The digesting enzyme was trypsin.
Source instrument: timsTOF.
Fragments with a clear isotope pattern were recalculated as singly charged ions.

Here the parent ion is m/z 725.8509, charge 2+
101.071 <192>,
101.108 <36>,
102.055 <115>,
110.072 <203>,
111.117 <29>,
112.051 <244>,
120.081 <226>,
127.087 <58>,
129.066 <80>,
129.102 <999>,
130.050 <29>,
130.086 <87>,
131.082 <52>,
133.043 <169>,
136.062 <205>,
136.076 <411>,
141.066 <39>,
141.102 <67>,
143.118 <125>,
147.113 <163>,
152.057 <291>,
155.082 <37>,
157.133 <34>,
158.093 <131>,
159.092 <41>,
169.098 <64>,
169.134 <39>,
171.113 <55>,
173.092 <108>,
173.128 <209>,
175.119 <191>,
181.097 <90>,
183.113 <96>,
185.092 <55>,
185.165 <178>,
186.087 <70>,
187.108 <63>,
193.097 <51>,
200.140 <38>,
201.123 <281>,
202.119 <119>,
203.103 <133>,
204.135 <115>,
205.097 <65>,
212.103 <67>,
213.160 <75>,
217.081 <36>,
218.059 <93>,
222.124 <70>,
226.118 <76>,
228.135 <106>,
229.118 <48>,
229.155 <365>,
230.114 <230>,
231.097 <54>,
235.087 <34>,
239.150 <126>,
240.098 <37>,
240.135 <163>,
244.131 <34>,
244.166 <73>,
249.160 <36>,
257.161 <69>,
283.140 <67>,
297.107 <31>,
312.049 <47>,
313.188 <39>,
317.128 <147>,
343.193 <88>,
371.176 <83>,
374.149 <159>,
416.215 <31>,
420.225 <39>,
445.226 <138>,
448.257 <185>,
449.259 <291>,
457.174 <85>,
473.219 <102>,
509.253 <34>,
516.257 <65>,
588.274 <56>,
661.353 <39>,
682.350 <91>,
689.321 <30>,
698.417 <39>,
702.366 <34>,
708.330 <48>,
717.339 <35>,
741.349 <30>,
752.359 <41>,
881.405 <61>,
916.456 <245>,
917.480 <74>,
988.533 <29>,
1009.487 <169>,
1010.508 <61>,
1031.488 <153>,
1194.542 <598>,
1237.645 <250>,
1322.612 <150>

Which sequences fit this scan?
* KQYDSFTFTASR, 0.99

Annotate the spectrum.
101.07 Imm-Q; 101.11 a1; 120.08 Imm-F; 136.08 Imm-Y; 158.09 y1-NH3; 175.12 y1; 239.15 b2-H2O; 240.14 b2-NH3; 257.16 b2; 420.23 b3; 682.35 y6; 717.34 precursor-NH3 2+; 916.46 y8; 1031.49 y9; 1194.54 y10; 1322.61 y11